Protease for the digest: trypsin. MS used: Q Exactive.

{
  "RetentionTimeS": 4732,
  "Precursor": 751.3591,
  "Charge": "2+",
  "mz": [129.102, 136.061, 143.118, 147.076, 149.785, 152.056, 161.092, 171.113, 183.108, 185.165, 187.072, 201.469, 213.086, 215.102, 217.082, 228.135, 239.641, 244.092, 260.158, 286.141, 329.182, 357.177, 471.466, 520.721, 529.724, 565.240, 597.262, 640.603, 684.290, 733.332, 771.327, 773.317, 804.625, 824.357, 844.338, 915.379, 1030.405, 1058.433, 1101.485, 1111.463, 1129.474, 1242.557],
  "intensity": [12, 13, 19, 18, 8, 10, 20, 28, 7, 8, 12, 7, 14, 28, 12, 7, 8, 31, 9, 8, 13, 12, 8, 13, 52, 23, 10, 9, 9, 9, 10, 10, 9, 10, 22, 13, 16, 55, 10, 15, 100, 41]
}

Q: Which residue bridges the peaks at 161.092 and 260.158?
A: The gap amounts to 99.066; the matching residue is valine (V) at residue mass 99.068.

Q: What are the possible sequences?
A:
- VDASSHSSATDALVAA (99%)

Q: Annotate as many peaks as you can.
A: {"143.118": "VA-CO internal", "161.092": "y2", "171.113": "VA internal", "187.072": "DA internal", "215.102": "b2", "217.082": "TD internal", "260.158": "y3", "286.141": "b3", "520.721": "b11-H2O 2+", "529.724": "b11 2+", "565.240": "b12 2+", "597.262": "b6", "684.290": "b7", "771.327": "b8", "824.357": "b9-H2O", "1058.433": "b11", "1101.485": "a12", "1111.463": "b12-H2O", "1129.474": "b12", "1242.557": "b13"}

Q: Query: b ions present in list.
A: b2, b3, b6, b7, b8, b11, b12 and b13.

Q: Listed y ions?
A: y2 and y3.

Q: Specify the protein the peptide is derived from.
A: Glycosyl hydrolase, putative (AFUA_2G00680, Q4WIT8, Aspergillus fumigatus), residues 356 to 371.